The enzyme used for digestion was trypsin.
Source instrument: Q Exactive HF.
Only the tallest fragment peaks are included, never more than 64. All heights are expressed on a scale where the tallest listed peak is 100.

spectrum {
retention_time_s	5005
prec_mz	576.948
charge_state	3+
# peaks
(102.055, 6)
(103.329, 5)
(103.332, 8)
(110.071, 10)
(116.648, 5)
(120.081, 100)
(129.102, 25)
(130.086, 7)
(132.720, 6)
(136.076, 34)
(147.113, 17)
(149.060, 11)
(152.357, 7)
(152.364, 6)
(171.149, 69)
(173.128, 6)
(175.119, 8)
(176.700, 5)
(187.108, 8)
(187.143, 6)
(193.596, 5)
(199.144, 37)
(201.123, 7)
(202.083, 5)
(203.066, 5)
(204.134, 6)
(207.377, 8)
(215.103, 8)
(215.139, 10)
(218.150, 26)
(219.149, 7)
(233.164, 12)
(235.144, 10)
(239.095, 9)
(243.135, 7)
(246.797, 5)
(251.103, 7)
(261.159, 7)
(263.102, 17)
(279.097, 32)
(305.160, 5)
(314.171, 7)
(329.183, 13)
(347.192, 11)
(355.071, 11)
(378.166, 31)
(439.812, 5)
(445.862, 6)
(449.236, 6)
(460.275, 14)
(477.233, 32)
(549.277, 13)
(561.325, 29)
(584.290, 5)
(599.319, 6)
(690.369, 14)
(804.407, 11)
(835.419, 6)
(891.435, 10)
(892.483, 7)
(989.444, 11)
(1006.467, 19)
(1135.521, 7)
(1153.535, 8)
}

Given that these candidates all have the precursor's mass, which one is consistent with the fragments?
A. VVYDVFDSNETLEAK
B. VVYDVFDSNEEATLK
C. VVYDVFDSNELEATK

A
Matched b and y fragment ions: 12 for A, 9 for B and 9 for C.

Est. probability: 0.99
Fragment assignments: 147.113 = y1, 218.150 = y2, 347.192 = y3, 460.275 = y4, 561.325 = y5, 690.369 = y6, 804.407 = y7, 891.435 = y8, 1006.467 = y9, 1153.535 = y10, 199.144 = b2, 477.233 = b4, 129.102 = y1-H2O, 130.086 = y1-NH3, 201.123 = y2-NH3, 329.183 = y3-H2O, 989.444 = y9-NH3, 1135.521 = y10-H2O, 171.149 = a2, 449.236 = a4, 187.108 = DV-CO internal, 187.143 = TL-CO internal, 202.083 = SN internal, 203.066 = DS internal, 215.103 = DV internal, 215.139 = TL internal, 243.135 = LE internal, 251.103 = YD-CO internal, 263.102 = FD internal, 279.097 = YD internal, 314.171 = LEA internal, 378.166 = VYD internal, 102.055 = imm E, 120.081 = imm F, 136.076 = imm Y